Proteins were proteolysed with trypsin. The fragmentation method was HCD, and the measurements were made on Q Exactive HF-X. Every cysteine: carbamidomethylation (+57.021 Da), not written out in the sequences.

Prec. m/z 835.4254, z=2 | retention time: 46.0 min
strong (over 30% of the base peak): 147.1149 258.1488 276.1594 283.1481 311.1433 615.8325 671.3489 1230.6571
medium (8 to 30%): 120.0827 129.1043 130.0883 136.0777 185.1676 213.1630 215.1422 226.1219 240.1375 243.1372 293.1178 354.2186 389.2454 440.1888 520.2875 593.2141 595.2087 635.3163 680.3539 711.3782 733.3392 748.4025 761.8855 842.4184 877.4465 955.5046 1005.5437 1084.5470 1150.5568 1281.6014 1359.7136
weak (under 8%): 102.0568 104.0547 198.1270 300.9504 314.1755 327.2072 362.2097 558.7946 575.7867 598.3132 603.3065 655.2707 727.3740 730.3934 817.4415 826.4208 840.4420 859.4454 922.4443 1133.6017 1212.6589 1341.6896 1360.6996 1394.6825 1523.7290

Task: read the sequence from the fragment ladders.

Precursor: m/z 835.4254; charge: 2+; neutral mass: 1668.836 Da.

y ions in order from the C-terminus, measured from water plus a proton (19.018):
y1 147.1149: +128.0971 = K
y2 276.1594: +129.0445 = E
y3 389.2454: +113.0860 = L/I
y4 520.2875: +131.0421 = M
y5 635.3163: +115.0288 = D
y6 748.4025: +113.0862 = L/I
y7 877.4465: +129.0440 = E
y8 1005.5437: +128.0972 = K
y9 1133.6017: +128.0580 = Q
y10 1230.6571: +97.0554 = P
y11 1359.7136: +129.0565 = E
From: last y ion; to: whole peptide (MH+); difference: 310.13 = a gap that could be F + Y

The b ladder begins at 1.007 (a proton) and is read from the N-terminus:
b2 311.1433: +310.1360 = a gap that could be F + Y
b3 440.1888: +129.0455 = E
b? 922.4443: +482.2555 = an unassigned stretch
b? 1150.5568: +228.1125 = a gap that could be D + L/I, or E + V, or M + P
b? 1281.6014: +131.0446 = M
b? 1394.6825: +113.0811 = L/I
b? 1523.7290: +129.0465 = E
Last b -> MH+ - H2O (whole peptide): 128.10 = K

From these steps alone: [310.1360 Da]EPQKELDMLEK. I and L are not distinguished.

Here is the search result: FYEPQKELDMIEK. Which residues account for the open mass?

Gap 310.1360 -> FY (310.132)
The peptide's calculated mass is 1668.807 Da.

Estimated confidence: very high, 99%
Identified fragments: 283.1481 a2, 615.8325 y10^2, 1230.6571 y10, 311.1433 b2, 671.3489 y11-18^2, 276.1594 y2, 147.1149 y1, 258.1488 y2-18, 243.1372 int(EL), 520.2875 y4, 440.1888 b3, 226.1219 int(PQ), 136.0777 imm. Y, 120.0827 imm. F, 129.1043 y1-18, 1005.5437 y8, 877.4465 y7, 1150.5568 b9, 130.0883 y1-17, 680.3539 y11^2, 354.2186 int(PQK), 389.2454 y3, 748.4025 y6, 1281.6014 b10, 711.3782 int(PQKELD), 635.3163 y5, 293.1178 int(YE), 1359.7136 y11, 761.8855 y12^2, 215.1422 int(EL-28), 826.4208 precursor-18^2, 1394.6825 b11, 104.0547 imm. M, 558.7946 y9-17^2, 922.4443 b7, 730.3934 y6-18, 575.7867 b9^2, 102.0568 imm. E, 1523.7290 b12, 1341.6896 y11-18, 1133.6017 y9, 198.1270 int(PQ-28)